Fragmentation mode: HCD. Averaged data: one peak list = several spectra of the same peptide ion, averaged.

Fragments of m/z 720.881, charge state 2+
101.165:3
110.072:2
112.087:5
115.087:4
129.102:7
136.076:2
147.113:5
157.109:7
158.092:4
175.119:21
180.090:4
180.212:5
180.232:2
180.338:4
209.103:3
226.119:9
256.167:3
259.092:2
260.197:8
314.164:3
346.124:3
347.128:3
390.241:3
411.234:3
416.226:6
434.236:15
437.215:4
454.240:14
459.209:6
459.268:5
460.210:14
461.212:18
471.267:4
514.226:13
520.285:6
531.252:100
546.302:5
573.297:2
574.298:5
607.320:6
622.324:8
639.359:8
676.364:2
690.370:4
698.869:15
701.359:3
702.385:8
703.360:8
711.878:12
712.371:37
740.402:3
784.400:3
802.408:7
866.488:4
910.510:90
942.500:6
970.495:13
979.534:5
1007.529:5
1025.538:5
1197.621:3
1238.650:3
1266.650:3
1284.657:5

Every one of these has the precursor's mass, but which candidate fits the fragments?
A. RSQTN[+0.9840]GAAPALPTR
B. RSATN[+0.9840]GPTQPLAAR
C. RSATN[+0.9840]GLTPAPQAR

Answer: C, RSATN[+0.9840]GLTPAPQAR.

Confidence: 99%
Assigned peaks: 112.087 -> Imm-R-NH3; 157.109 -> y1-H2O; 158.092 -> y1-NH3; 175.119 -> y1; 226.119 -> internal PQ; 416.226 -> b4; 454.240 -> y4-NH3; 471.267 -> y4; 514.226 -> b5-NH3; 531.252 -> b5; 639.359 -> y6; 701.359 -> b7; 711.878 -> parent-H2O^2; 712.371 -> parent-NH3^2; 740.402 -> y7; 784.400 -> b8-H2O; 802.408 -> b8; 910.510 -> y9; 942.500 -> a10; 970.495 -> b10; 1007.529 -> y10-H2O; 1025.538 -> y10; 1197.621 -> y12; 1238.650 -> a13; 1266.650 -> b13; 1284.657 -> y13